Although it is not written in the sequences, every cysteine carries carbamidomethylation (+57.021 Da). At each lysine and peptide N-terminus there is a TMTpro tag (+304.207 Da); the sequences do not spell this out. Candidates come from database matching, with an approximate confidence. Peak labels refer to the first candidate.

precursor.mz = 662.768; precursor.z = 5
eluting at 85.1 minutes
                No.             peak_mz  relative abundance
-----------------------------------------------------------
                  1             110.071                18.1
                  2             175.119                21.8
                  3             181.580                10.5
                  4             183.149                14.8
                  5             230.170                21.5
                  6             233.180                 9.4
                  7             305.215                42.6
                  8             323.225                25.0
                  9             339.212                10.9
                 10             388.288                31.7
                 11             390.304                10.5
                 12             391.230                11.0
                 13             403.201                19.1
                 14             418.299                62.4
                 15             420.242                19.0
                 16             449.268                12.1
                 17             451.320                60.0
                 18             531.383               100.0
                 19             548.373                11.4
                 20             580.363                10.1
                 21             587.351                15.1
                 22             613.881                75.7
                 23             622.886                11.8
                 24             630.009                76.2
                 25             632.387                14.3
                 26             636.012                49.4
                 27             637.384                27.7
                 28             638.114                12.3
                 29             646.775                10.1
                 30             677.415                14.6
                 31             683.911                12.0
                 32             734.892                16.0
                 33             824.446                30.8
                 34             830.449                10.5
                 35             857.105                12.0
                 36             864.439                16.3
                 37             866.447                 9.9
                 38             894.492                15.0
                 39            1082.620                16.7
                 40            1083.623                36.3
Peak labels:
451.320	y1+ +K
580.363	y2+ +E
637.384	y3+ +G
632.387	y6++ +GKH
857.105	y18+++
418.299	b1+ +L
531.383	b2+ +I
683.911	b11-H3PO4++
390.304	a1+
110.071	imm. H
305.215	intact tag
Putative peptide: LIPITGGNARS[+79.9663]PEDQLGKHGEK
Posterior probability: 65%
Not ruled out: LIPIT[+79.9663]GGNARSPEDQLGKHGEK - 20%
Same sequence; the site is what is uncertain.
Protein match: Protein TASOR (TASOR, Q9UK61)

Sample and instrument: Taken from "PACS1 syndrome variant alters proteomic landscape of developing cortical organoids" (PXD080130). This one is from Homo sapiens. Recorded for this sample: material: cortical organoids. Protease for the digest: trypsin. Precursors were fragmented using HCD; instrument: Orbitrap Fusion Lumos.